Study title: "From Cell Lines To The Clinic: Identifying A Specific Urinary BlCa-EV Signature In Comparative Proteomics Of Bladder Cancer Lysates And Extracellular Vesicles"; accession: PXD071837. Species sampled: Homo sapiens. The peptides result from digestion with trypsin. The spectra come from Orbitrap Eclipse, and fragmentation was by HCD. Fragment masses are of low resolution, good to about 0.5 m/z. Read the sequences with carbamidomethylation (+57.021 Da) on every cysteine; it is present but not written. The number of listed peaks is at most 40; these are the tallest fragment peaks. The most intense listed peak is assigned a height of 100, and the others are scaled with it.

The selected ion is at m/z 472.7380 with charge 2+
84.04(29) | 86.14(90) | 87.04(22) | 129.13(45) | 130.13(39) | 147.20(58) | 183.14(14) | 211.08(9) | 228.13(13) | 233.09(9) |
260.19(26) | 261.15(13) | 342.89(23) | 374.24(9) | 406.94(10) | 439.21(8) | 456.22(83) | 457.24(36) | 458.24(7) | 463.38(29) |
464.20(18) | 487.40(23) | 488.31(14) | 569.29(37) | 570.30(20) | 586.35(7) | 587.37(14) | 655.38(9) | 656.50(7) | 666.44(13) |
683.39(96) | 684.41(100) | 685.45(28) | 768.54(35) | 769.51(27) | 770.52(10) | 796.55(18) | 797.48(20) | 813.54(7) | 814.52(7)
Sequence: SATTPEPNK
Reliability: probable
Elemental formula: C39H65N11O16; Mass error: +0.4 ppm; Intensity explained: 32%; Backbone bonds with an ion: 5 of 8; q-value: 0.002; Protein match: Gamma-aminobutyric acid receptor subunit alpha-2 (GABRA2, P47869); Location: 390-398; Protein's organism: Homo sapiens; Observed mass: 943.461 Da
Assigned peaks:
129.13 → y1-18
147.20 → y1
260.19 → b3
487.40 → y4
569.29 → b6-18
587.37 → b6
666.44 → b7-18
684.41 → b7
685.45 → y6